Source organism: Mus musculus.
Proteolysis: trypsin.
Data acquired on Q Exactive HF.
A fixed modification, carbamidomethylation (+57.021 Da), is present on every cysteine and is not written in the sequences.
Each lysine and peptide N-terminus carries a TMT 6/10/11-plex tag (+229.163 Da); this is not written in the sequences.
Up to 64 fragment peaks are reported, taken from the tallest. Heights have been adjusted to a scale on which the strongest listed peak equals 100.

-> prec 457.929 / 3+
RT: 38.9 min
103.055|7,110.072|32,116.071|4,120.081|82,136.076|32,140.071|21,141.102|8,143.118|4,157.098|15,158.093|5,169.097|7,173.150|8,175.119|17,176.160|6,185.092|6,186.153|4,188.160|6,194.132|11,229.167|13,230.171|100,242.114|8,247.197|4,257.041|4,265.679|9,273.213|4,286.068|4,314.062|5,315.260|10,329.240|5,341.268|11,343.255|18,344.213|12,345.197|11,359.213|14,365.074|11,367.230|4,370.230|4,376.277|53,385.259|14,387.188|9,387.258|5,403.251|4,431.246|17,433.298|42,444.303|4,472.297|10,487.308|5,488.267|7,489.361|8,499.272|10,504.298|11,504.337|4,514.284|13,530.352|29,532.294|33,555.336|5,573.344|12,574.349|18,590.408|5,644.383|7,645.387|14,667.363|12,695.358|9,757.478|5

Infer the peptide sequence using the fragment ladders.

The precursor is at m/z 457.929, its charge is 3+, and its neutral mass is 1370.765 Da.

y ladder, read from the C-terminal end, beginning with water plus a proton (19.018):
y1 376.277: +357.259 = K(+229.16)
y2 433.298: +57.021 = G
y3 530.352: +97.054 = P
Step from the final y ion to the whole peptide (MH+): 841.42 = a stretch of undetermined residues

b ladder, starting at 1.007 for a proton, read from the N-terminus:
b1 344.213: +343.206 = N with the terminal +229.16
b2 431.246: +87.033 = S
b3 532.294: +101.048 = T
b4 695.358: +163.064 = Y

The complement of y 530.352 lies 147.07 from b 695.358: F

So the match is NSTYFPGK, and its mass works out to 1370.760 Da.

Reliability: 99%
Peak identities: 120.081 -> imm F | 136.076 -> imm Y | 230.171 -> cleaved tag | 265.679 -> y(3)^2 | 344.213 -> b(1) | 376.277 -> y(1) | 403.251 -> a(2) | 431.246 -> b(2) | 433.298 -> y(2) | 504.298 -> a(3) | 514.284 -> b(3)-H2O | 530.352 -> y(3) | 532.294 -> b(3) | 667.363 -> a(4) | 695.358 -> b(4)